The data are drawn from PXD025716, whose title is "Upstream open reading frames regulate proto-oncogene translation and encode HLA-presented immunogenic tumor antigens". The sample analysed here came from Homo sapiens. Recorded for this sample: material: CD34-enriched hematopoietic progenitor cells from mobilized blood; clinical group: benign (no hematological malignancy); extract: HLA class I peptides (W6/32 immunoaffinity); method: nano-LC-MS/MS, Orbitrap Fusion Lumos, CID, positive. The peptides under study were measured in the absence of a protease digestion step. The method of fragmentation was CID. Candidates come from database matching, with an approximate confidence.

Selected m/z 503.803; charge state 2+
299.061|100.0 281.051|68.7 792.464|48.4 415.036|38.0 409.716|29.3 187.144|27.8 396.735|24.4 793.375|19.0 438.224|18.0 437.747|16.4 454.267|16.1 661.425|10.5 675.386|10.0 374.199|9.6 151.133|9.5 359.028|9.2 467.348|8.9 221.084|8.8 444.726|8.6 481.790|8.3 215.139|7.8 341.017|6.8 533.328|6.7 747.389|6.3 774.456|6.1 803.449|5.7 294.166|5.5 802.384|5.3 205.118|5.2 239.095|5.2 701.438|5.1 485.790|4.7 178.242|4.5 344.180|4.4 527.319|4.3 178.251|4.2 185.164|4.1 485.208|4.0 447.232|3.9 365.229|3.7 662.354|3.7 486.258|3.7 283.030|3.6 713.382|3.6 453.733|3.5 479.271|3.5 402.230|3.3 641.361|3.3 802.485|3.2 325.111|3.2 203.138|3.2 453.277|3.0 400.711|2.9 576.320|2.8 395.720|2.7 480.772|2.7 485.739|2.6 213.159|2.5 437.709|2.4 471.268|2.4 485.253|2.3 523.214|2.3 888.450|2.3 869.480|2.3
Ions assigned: y2 (205.118), y5 (533.328), y6 (661.425), y7 (792.464), y7 2+ (396.735), y8 2+ (453.277), b2 (215.139), b6 (701.438), b7 (802.485), y7-H2O (774.456), a2 (187.144)
Peptide call: TIMKKVTSV
Confidence: 99%
Calculated monoisotopic mass: 1005.5893 Da | Intensity explained: 22% | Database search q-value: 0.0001 | Organism: Homo sapiens | Observed mass: 1005.591 Da | Order taken from the database: K5-V6, S8-V9
Likely co-fragmented peptide: KHVNPVQAL/2 at m/z 503.30, with y2 (203.138), b3 (365.229), b4 (479.271), y5 (527.319), y6 (641.361), b7 (803.449)